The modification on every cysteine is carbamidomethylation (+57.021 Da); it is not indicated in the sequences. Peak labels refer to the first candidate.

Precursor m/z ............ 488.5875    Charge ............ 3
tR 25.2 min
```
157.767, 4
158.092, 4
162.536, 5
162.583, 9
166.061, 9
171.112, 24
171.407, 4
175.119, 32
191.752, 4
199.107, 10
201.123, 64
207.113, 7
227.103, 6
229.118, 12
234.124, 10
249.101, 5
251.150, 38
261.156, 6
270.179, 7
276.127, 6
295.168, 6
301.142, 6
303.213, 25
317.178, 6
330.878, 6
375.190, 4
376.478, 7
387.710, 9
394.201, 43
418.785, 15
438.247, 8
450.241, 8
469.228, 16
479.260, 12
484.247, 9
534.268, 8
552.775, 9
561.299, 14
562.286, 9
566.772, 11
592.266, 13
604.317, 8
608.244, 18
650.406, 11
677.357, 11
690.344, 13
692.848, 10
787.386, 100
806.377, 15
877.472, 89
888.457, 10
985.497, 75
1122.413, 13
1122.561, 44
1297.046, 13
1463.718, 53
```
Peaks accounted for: y(1) 175.12; y(2) 303.21; y(4) 561.30; y(5) 690.34; y(6) 787.39; y(6)^2 394.20; y(7) 888.46; y(8) 985.50; y(9) 1122.56; b(2) 229.12; b(4) 479.26; b(6) 677.36; b(7)^2 387.71; y(1)-NH3 158.09; y(8)-H2O^2 484.25; y(9)-H2O^2 552.78; a(2) 201.12; int PT-CO 171.11; int PT 199.11; int PE 227.10; int LH 251.15
Putative IDs:
#1 DLLHPTPEEEKR (0.99)
Elemental formula: C63H102N18O22
Calculated monoisotopic mass: 1462.7416 Da
Explained intensity: 57%
Residues whose order the peaks leave open: D1-L2

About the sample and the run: Derived from Carassius carassius. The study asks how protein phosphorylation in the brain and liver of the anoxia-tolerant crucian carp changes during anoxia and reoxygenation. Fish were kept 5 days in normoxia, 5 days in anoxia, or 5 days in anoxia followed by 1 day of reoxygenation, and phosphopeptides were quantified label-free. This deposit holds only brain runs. The sample: material: brain; extract: phosphopeptides (TiO2 enrichment). Proteolytic enzyme: trypsin. Measurements were performed with Q Exactive as the instrument.